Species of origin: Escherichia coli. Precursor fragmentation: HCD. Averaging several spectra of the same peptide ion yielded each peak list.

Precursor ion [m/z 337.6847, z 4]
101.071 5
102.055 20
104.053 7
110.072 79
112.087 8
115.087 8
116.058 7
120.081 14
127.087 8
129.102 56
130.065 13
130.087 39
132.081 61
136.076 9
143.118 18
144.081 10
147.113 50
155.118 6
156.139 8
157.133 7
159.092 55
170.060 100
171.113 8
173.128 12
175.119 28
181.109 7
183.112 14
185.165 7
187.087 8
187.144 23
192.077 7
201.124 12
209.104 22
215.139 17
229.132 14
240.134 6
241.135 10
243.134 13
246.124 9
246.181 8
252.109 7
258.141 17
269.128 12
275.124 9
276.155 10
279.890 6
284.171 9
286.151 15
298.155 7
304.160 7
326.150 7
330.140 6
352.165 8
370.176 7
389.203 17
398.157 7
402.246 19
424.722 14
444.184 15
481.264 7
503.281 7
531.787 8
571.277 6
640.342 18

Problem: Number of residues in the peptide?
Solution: Residue count: 11.

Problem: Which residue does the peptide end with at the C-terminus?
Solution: K = lysine.

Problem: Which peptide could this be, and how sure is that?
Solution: WVTLAHHNLEK
Certainty: 0.99
Close rivals: none close

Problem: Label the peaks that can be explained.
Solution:
y1: 147.113
y2: 276.155
y4: 503.281
y5: 640.342
y6 2+: 389.203
y7 2+: 424.722
y8 2+: 481.264
y8 4+: 241.135
y9 2+: 531.787
b2: 286.151
y1-H2O: 129.102
y1-NH3: 130.087
y2-H2O: 258.141
y2-NH3 2+: 130.065
imm E: 102.055
imm H: 110.072
imm W: 159.092